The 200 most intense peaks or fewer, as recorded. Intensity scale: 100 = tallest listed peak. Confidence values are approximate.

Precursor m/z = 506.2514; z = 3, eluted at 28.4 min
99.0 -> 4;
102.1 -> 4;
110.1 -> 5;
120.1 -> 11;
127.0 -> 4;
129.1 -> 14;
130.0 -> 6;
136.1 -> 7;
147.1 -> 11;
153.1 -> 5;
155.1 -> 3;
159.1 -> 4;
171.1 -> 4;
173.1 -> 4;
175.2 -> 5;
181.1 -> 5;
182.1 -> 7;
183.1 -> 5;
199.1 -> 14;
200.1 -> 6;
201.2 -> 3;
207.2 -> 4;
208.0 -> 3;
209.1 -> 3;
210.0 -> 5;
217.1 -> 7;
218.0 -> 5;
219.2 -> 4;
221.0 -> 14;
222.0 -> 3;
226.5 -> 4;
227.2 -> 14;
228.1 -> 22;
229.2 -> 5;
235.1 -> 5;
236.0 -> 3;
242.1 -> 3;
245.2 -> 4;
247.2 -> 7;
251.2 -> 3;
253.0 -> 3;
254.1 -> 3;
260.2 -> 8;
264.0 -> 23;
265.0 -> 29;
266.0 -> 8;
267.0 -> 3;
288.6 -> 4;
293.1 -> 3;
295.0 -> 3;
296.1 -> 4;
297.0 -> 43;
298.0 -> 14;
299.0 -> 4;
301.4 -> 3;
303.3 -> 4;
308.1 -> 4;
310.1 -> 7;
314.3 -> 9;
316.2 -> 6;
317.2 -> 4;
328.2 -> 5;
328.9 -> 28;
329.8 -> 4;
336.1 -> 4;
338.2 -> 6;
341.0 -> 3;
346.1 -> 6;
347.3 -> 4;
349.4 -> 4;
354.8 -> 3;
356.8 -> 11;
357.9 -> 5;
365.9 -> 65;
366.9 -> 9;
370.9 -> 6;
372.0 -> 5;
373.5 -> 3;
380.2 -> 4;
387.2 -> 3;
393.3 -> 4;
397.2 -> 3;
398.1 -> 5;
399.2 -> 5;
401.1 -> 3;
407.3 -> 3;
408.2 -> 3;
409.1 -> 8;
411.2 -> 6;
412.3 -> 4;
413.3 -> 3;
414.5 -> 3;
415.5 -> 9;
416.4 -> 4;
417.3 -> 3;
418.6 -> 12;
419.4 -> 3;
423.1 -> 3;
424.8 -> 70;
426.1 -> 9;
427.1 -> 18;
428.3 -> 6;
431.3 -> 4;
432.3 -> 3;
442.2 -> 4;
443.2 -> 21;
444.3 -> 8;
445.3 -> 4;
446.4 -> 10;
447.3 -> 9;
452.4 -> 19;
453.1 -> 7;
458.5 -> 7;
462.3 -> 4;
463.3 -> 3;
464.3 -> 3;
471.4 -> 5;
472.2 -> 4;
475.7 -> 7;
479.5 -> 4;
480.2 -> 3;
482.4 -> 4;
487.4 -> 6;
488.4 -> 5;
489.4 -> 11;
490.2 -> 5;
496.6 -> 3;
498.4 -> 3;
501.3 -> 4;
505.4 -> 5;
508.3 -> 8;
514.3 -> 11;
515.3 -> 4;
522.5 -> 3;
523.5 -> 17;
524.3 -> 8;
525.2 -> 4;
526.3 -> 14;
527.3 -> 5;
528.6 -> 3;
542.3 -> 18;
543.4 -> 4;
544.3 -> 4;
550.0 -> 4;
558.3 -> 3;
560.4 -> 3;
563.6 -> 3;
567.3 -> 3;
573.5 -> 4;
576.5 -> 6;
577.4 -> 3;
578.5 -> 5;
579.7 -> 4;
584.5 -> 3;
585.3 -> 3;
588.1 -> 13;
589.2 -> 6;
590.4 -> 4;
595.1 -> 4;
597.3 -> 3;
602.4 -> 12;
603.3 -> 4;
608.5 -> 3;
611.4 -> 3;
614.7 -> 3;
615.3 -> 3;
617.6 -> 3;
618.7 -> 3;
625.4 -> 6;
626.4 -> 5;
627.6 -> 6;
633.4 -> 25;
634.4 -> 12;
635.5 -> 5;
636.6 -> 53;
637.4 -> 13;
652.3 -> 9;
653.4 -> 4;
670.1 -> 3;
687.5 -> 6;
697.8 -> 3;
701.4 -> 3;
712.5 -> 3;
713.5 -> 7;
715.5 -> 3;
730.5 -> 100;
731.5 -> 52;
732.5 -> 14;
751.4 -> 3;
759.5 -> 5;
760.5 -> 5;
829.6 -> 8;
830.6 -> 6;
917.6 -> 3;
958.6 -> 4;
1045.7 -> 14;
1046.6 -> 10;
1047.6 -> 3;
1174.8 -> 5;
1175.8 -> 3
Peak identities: 147.1 (y1); 303.3 (y2); 489.4 (y3); 576.5 (y4); 633.4 (y5); 730.5 (y6); 365.9 (y6^2+); 829.6 (y7); 415.5 (y7^2+); 958.6 (y8); 1045.7 (y9); 523.5 (y9^2+); 588.1 (y10^2+); 636.6 (y11^2+); 424.8 (y11^3+); 129.1 (y1-H2O); 228.1 (b3-H2O); 490.2 (y3 M+1); 577.4 (y4 M+1); 634.4 (y5 M+1); 731.5 (y6 M+1); 1046.6 (y9 M+1)
ID: GSTPESEVPGSWRK
Confidence: near certain, 99%
Could also be: none
Modifications: none
Monoisotopic mass: 1515.7318 Da
Error: +0.4 ppm
Matched intensity: 33%
Cleavages seen: 11 of 13
Precursor neutral mass: 1515.732 Da
Stretches of unproven order: G1-T3

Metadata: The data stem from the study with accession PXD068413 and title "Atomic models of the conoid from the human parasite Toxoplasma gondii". Source organism: Toxoplasma gondii. Proteins were cut into peptides with trypsin. What were the spectra measured on? Orbitrap Eclipse. The fragment scans are low resolution (about ±0.5 m/z).